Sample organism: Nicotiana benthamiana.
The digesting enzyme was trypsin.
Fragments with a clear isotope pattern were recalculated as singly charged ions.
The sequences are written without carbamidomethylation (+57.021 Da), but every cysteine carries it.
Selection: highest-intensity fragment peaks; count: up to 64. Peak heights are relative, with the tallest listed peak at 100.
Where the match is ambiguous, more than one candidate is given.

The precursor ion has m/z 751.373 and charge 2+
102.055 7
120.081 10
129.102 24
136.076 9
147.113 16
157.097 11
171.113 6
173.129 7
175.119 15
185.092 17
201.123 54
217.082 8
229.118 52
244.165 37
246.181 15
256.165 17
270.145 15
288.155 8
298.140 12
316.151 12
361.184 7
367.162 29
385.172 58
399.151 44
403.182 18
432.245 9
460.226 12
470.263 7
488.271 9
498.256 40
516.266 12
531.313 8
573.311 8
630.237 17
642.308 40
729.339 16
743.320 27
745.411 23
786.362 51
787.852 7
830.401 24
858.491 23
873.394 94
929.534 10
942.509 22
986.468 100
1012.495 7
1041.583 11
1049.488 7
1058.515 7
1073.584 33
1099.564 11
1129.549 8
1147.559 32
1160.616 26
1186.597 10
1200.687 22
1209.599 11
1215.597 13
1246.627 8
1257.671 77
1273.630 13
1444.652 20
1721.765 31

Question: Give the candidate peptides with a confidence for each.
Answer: DISSIISGSPGEDPK (secure, 99%)

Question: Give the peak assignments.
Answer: 147.113 [y1], 244.165 [y2], 642.308 [y6], 729.339 [y7], 786.362 [y8], 873.394 [y9], 1099.564 [y11], 1186.597 [y12], 1273.630 [y13], 229.118 [b2], 316.151 [b3], 403.182 [b4], 516.266 [b5], 129.102 [y1-18], 298.140 [b3-18], 385.172 [b4-18], 498.256 [b5-18], 201.123 [a2], 288.155 [a3], 488.271 [a5], 157.097 [internal-SP-28], 185.092 [internal-SP], 399.151 [internal-PGED], 102.055 [E immonium]